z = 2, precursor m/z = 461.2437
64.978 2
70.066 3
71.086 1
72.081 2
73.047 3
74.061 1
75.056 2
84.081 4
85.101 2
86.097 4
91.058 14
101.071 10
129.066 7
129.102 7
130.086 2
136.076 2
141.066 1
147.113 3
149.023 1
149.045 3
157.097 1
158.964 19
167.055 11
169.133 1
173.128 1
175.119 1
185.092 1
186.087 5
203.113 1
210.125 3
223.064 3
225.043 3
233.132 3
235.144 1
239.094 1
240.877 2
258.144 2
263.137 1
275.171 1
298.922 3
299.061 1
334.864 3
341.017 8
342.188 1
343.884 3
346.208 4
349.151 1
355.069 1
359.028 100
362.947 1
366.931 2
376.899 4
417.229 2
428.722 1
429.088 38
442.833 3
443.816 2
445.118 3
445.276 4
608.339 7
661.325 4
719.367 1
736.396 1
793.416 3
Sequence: GAGQYVAQK (very strong, 99%)
Mods: none; Intensity explained: 19%; Bonds covered: 7 of 8; Order taken from the database: G1-A2
Peak labels: 101.071 = a2, 129.102 = y1-H2O, 608.339 = y5, 129.066 = b2, 186.087 = b3, 445.276 = y4, 346.208 = y3, 84.081 = Imm-K-NH3, 793.416 = y7, 147.113 = y1, 130.086 = y1-NH3, 136.076 = Imm-Y, 258.144 = y2-NH3, 72.081 = Imm-V, 736.396 = y6, 275.171 = y2, 719.367 = y6-NH3

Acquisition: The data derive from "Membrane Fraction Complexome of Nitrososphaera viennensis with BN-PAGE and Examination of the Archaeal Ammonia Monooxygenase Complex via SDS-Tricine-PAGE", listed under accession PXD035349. The sample originates from Nitrososphaera viennensis EN76. Peptides were produced with trypsin as the protease. Mass spectrometer used: Q Exactive HF. Charge deconvolution was applied to those fragments whose charge was readable.